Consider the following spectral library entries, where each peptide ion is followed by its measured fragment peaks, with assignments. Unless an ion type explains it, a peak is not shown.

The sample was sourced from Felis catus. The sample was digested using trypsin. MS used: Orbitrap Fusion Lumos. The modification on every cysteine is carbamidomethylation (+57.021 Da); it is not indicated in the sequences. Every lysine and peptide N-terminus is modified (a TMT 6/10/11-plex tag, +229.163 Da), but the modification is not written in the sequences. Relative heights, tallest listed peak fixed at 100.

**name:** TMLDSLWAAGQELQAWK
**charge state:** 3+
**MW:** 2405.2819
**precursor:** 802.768
[101.071, 5] = immonium Q
[143.081, 3] = internal AA
[159.092, 53] = immonium W
[186.087, 13] = internal GQ
[200.103, 3] = internal QA
[230.129, 3] = internal WA-CO
[230.170, 15] = whole tag
[242.150, 6] = internal LQ
[257.124, 5] = internal AGQ
[258.108, 8] = internal QE
[258.124, 5] = internal WA
[315.130, 8] = internal GQE
[328.161, 3] = internal AAGQ
[331.218, 6] = b1
[353.182, 4] = internal QEL-H2O
[371.192, 3] = internal QEL
[376.276, 54] = y1
[386.167, 5] = internal AGQE
[462.259, 7] = b2
[545.328, 3] = y2-NH3
[562.355, 71] = y2
[575.342, 9] = b3
[633.392, 59] = y3
[690.369, 33] = b4
[743.439, 5] = y4-H2O
[744.425, 12] = y4-NH3
[749.403, 3] = a5
[759.390, 15] = b5-H2O
[761.450, 35] = y4
[777.401, 48] = b5
[862.490, 13] = a6
[872.473, 18] = b6-H2O
[874.534, 25] = y5
[890.484, 100] = b6
[1003.576, 10] = y6
[1048.568, 8] = a7
[1076.563, 28] = b7
[1131.630, 3] = y7
[1147.600, 34] = b8
[1171.632, 3] = y8-NH3
[1188.655, 10] = y8
[1218.636, 18] = b9
[1259.692, 5] = y9
[1275.655, 7] = b10
[1532.762, 3] = b12
END
Conf.: 99%

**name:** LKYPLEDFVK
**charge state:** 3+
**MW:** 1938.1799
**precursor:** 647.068
[120.081, 13] = immonium F
[230.170, 59] = whole tag
[315.259, 12] = a1
[343.254, 14] = b1
[350.760, 27] = b2++
[376.276, 60] = y1
[432.292, 55] = b3++
[475.344, 23] = y2
[480.818, 12] = b4++
[537.361, 33] = b5++
[601.881, 31] = b6++
[622.413, 53] = y3
[641.064, 18] = p-H2O+++
[659.395, 100] = b7++
[700.512, 15] = b2
[732.929, 23] = b8++
[737.439, 28] = y4
[782.465, 17] = b9++
[798.974, 23] = y9++
[863.577, 13] = b3
[866.482, 25] = y5
[979.567, 10] = y6
[1076.618, 42] = y7
[1239.681, 10] = y8
[1317.788, 10] = b7
[1464.842, 6] = b8
END
Conf.: 99%

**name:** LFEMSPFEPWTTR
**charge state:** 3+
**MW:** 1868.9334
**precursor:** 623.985
[102.055, 7] = immonium E
[104.053, 13] = immonium M
[120.081, 53] = immonium F
[159.091, 18] = immonium W
[175.119, 8] = y1
[217.134, 24] = internal PF-CO
[230.170, 37] = whole tag
[245.128, 11] = internal PF
[343.254, 23] = b1
[374.171, 16] = internal PFE
[377.214, 18] = y3
[490.321, 37] = b2
[563.294, 16] = y4
[619.366, 67] = b3
[643.315, 11] = y5-NH3
[660.347, 100] = y5
[750.406, 48] = b4
[771.377, 12] = y6-H2O
[789.388, 12] = y6
[809.444, 10] = a5
[819.429, 36] = b5-H2O
[837.436, 43] = b5
[936.455, 20] = y7
[1033.508, 25] = y8
END
Conf.: 99%

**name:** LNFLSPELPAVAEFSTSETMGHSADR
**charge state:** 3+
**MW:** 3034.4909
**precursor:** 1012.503
[110.071, 7] = immonium H
[120.080, 13] = immonium F
[141.102, 9] = internal PA-CO
[169.097, 25] = internal PA
[175.118, 14] = y1
[195.087, 5] = internal GH
[199.107, 5] = internal PE-CO
[227.102, 24] = internal PE
[230.169, 8] = whole tag
[268.165, 22] = internal PAV
[282.181, 4] = internal LPA
[314.134, 7] = internal SPE
[339.202, 11] = internal PAVA
[340.186, 8] = internal PEL
[343.254, 8] = b1
[427.221, 4] = internal LSPE
[448.215, 10] = y4
[457.296, 11] = b2
[468.244, 5] = internal PAVAE
[576.371, 7] = a3
[585.271, 5] = y5
[604.365, 31] = b3
[642.294, 16] = y6
[689.454, 8] = a4
[717.450, 48] = b4
[773.338, 8] = y7
[776.486, 5] = a5
[786.469, 22] = b5-H2O
[804.481, 96] = b5
[874.382, 18] = y8
[1002.580, 14] = a7
[1003.426, 12] = y9
[1030.576, 100] = b7
[1090.455, 20] = y10
[1115.664, 17] = a8
[1143.660, 84] = b8
[1191.505, 21] = y11
[1278.537, 40] = y12
[1311.749, 10] = b10
[1410.813, 4] = b11
[1425.605, 24] = y13
[1536.630, 5] = y14-H2O
[1554.649, 15] = y14
[1625.681, 18] = y15
[1892.840, 6] = y18
END
Conf.: 99%